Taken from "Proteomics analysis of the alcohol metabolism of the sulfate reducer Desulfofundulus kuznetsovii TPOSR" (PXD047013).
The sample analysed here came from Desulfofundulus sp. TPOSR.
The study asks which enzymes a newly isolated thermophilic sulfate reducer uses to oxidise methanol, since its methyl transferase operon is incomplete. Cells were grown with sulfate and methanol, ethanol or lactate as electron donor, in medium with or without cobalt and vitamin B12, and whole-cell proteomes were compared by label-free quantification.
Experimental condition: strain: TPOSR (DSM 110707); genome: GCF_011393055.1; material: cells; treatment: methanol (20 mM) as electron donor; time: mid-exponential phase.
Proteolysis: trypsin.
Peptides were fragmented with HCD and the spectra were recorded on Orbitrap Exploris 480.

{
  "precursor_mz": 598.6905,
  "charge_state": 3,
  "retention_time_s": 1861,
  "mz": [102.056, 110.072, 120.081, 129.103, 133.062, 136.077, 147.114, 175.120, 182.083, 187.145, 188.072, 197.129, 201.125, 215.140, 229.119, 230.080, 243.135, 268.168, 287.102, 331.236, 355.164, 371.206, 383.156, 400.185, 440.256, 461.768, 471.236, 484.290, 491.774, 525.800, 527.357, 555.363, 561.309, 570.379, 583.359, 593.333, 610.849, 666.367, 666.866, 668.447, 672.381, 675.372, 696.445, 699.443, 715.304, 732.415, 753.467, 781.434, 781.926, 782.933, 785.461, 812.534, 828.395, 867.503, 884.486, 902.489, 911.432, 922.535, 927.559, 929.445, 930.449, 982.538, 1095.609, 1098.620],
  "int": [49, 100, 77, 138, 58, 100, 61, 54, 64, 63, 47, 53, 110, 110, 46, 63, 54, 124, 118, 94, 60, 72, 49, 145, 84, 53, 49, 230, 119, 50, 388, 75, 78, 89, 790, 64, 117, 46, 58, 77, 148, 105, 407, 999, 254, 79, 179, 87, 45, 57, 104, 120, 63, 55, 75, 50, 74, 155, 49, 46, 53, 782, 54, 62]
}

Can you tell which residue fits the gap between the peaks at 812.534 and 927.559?
The difference is 115.025, which corresponds to aspartate (D), residue mass 115.027.

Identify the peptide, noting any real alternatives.
RVDLVLGNDITAPVAIK
Confidence: 99%

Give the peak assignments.
120.081 is b2-17(2+) | 129.103 is y1-18 | 147.114 is y1 | 187.145 is IT-28 internal | 197.129 is PV internal | 201.125 is DL-28 internal | 215.140 is IT internal | 229.119 is DL internal | 230.080 is ND internal | 268.168 is APV internal | 287.102 is GND internal | 331.236 is y3 | 371.206 is b3 | 400.185 is LGND internal | 484.290 is b4 | 491.774 is b9(2+) | 527.357 is y5 | 555.363 is a5 | 583.359 is b5 | 668.447 is a6 | 696.445 is b6 | 699.443 is y7 | 732.415 is b14(2+) | 753.467 is b7 | 812.534 is y8 | 867.503 is b8 | 927.559 is y9 | 982.538 is b9 | 1098.620 is y11

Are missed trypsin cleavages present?
The count is 1, after R1.

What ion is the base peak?
The ion observed at m/z 699.443 is y7. It represents the last 7 residues (TAPVAIK), charge 1+.

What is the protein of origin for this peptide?
3-isopropylmalate dehydratase large subunit (leuC, A0A1M6E590, Desulfofundulus thermosubterraneus), residues 28 to 44.